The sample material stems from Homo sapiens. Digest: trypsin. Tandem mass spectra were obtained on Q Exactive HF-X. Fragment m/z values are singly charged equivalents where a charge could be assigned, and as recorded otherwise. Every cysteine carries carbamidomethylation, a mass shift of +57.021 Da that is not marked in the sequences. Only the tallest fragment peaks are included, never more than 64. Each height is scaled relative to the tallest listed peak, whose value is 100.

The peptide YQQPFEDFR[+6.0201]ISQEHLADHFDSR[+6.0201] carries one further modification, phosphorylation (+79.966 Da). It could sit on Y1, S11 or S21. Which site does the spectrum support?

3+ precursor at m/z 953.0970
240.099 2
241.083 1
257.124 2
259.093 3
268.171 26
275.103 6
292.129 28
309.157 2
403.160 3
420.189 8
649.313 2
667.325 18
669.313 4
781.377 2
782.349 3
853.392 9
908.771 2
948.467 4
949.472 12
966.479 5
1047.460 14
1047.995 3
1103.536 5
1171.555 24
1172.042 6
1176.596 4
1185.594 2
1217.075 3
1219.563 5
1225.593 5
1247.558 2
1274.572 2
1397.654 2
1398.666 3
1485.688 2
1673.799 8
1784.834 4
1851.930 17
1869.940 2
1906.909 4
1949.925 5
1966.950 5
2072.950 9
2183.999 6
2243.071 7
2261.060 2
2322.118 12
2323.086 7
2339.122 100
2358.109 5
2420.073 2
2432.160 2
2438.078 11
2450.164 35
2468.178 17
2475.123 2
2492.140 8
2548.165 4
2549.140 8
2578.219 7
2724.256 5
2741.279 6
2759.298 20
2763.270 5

site: S11 | peptide: YQQPFEDFR[+6.0201]IS[+79.9663]QEHLADHFDSR[+6.0201]. On the basis of b2 at 292.129, b3 at 420.189 and y19 at 2438.078, the site that fits is S11, not Y1. y2 at 268.171, y5 at 667.325 and y7 at 853.392 can be explained by S11 but not by S21.

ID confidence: 99%
Annotated peaks: 257.12 -> y4-NH3 2+, 268.17 -> y2, 275.10 -> b2-NH3, 292.13 -> b2, 403.16 -> b3-NH3, 420.19 -> b3, 649.31 -> y5-H2O, 667.33 -> y5, 782.35 -> y6, 853.39 -> y7, 948.47 -> y8-H2O, 966.48 -> y8, 1103.54 -> y9, 1219.56 -> y19 2+, 1274.57 -> y20-H2O 2+, 1784.83 -> y14-H2O, 1851.93 -> y15-H3PO4, 1906.91 -> b15-H3PO4, 1949.93 -> y15, 1966.95 -> y16-H3PO4, 2243.07 -> y18-H3PO4, 2420.07 -> y19-H2O, 2438.08 -> y19, 2468.18 -> y20-H3PO4, 2475.12 -> b19, 2492.14 -> b20-H3PO4, 2548.17 -> y20-H2O, 2549.14 -> y20-NH3